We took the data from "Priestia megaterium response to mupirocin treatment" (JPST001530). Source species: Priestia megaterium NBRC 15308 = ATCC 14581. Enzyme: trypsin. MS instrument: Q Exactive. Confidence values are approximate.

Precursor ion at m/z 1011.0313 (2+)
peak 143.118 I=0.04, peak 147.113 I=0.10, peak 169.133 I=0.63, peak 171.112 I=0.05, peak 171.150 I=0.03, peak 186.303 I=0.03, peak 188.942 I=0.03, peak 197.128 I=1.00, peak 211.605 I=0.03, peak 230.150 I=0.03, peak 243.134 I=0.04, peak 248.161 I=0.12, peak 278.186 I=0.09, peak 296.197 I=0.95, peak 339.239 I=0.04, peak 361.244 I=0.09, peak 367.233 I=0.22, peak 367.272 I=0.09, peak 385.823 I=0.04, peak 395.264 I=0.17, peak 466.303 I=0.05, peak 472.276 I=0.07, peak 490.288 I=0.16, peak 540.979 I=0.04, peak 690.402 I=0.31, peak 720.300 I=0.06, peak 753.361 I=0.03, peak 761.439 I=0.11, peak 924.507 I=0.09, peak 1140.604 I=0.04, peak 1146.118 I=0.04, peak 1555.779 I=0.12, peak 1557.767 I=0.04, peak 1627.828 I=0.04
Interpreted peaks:
* 147.113 = y1 +K
* 248.161 = y2 +T
* 361.244 = y3 +L
* 490.288 = y4 +E
* 690.402 = y6 +SI
* 761.439 = y7 +A
* 924.507 = y8 +Y
* 197.128 = b2 +VP
* 296.197 = b3 +V
* 395.264 = b4 +V
* 466.303 = b5 +A
* 230.150 = y2-18
* 472.276 = y4-18
* 278.186 = b3-18
* 169.133 = a2
* 367.272 = a4
* 143.118 = int VA-28
* 171.112 = int VA
* 243.134 = int IE
* 367.233 = int PVVA
Ranked matches:
* VPVVAGTGSNNTYASIELTK [0.99]
Modified residues: none
Molecular formula: C88H145N23O31
Calculated monoisotopic mass: 2020.0477 Da
Error: +0.2 ppm
Backbone bonds with an ion: 11 of 19
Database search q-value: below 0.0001
Source protein: 4-hydroxy-tetrahydrodipicolinate synthase (dapA, A0A0B6APH5)
Residues: 73-92
Species: Priestia megaterium
Neutral mass: 2020.048 Da